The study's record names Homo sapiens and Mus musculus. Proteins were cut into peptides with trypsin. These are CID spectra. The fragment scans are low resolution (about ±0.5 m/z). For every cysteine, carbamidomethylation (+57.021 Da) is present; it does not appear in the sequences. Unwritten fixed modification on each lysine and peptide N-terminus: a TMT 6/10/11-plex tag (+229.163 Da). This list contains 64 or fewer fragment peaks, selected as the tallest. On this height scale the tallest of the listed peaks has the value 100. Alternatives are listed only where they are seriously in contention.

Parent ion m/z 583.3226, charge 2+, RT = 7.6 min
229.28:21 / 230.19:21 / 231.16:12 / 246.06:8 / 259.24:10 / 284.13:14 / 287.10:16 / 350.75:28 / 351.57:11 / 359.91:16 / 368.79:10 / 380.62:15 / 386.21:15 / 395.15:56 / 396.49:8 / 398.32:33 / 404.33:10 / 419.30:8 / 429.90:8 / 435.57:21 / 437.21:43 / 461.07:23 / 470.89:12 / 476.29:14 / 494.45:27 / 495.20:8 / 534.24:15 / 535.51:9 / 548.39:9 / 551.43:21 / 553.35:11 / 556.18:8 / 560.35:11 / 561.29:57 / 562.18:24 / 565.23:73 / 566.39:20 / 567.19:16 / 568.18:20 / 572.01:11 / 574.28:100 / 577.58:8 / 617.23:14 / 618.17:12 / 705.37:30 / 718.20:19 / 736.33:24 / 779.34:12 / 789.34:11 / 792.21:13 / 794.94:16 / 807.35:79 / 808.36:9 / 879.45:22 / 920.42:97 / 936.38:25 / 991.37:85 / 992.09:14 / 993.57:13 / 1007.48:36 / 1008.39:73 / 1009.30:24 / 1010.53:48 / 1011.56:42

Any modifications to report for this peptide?
No, nothing to report.

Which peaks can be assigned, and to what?
246.06 y2 +AR, 705.37 y7, 396.49 y8 2+ +S, 879.45 y9 +S, 287.10 b1 +G, 461.07 b3 +SS, 736.33 b6 +SST, 807.35 b7 +A, 920.42 b8 +L, 991.37 b9 +A, 617.23 b5-H2O, 789.34 b7-H2O, 259.24 a1, 574.28 prec-H2O 2+, 808.36 b7 iso1

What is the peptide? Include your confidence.
GSSSSTALAR - 0.99

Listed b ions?
b1, b3, b6, b7, b8 and b9.

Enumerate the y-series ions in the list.
y2, y7, y8 and y9.